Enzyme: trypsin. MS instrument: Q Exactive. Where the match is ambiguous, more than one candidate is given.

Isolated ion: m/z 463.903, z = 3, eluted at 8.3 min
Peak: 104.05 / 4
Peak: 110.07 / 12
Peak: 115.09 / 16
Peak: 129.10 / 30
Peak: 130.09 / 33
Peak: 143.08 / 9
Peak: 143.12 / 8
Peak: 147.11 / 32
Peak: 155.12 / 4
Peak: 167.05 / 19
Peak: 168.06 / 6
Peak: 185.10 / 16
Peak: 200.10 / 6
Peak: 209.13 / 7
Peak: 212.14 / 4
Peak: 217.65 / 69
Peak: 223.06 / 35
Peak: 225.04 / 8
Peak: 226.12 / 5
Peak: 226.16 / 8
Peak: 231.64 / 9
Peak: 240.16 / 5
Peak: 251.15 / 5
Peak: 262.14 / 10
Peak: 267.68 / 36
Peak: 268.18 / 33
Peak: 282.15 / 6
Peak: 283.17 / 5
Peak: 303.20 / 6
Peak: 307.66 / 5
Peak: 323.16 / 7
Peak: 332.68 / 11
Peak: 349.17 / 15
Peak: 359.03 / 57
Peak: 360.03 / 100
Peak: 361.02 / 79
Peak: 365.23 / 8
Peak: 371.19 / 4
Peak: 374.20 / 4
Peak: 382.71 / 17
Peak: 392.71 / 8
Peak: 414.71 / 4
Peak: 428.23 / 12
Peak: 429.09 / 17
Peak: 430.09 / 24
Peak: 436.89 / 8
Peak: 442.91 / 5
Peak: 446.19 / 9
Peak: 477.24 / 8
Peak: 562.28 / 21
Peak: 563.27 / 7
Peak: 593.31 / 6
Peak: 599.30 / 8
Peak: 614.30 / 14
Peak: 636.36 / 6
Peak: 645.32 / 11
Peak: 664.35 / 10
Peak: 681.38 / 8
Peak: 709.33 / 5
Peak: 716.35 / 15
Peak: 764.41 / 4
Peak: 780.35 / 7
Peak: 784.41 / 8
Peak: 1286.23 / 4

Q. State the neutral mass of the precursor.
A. The expression (m/z − 1.00728) × 3 evaluates to 1388.687 Da.

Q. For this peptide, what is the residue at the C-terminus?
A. Lysine, i.e. K.

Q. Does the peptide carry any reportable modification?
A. Yes, the peptide has oxidation on M7.

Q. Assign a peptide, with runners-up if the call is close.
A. KRPPMAM[+15.9949]VNSDK
Match probability: 99%

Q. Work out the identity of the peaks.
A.
ion	m/z
imm. M	104.05
y1-H2O	129.10
y1-NH3	130.09
y1	147.11
b4-NH3(2+)	231.64
b4(2+)	240.16
y2	262.14
b2-NH3	268.18
b6-NH3(2+)	332.68
y3	349.17
b3-NH3	365.23
b7(2+)	414.71
y4-NH3	446.19
y5	562.28
b5-NH3	593.31
y6-CH4SO	645.32
b6-NH3	664.35
b6	681.38
y6	709.33
y7-CH4SO	716.35
y7	780.35

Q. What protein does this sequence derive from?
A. Isocitrate dehydrogenase [NADP] (idh, A0A0K2G8E9), residues 326 to 337.